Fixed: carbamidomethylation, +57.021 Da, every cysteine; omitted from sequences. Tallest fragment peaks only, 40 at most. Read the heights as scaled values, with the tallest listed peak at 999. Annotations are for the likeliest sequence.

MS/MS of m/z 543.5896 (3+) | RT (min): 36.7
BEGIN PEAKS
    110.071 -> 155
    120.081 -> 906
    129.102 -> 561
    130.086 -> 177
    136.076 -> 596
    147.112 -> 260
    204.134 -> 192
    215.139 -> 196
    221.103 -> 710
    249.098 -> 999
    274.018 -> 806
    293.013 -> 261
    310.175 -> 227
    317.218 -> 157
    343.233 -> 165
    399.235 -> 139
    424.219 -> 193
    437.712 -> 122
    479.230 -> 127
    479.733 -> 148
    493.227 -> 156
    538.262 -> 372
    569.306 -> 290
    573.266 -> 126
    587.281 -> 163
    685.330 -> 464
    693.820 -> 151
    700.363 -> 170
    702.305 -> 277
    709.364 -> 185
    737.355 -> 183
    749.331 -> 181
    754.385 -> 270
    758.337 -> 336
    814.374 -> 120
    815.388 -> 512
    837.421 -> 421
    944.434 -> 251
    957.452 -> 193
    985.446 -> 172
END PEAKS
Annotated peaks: 120.08 imm(F) | 129.10 y1-H2O | 130.09 y1-NH3 | 136.08 imm(Y) | 147.11 y1 | 215.14 a2 | 310.18 y2 | 399.24 b3 | 424.22 y3 | 538.26 y4 | 685.33 y5 | 693.82 y11++ | 700.36 b6 | 749.33 y12-H2O++ | 758.34 y12++ | 814.37 y6 | 815.39 b7 | 944.43 b8
Candidate: IERVSDDEFNNYK (50%); or LERVSDDEFNNYK (50%)
I/L variants: identical fragment masses.
Observed mass: 1627.747 Da

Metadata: Recorded for this sample: organism: Glycine max; material: soybean protein isolate; extract: alkaline extraction, acid precipitation, soluble at pH 7.2, ultrafiltration 3 kDa. The peptides result from digestion with trypsin. Spectra were recorded on Orbitrap Exploris 480 using HCD fragmentation.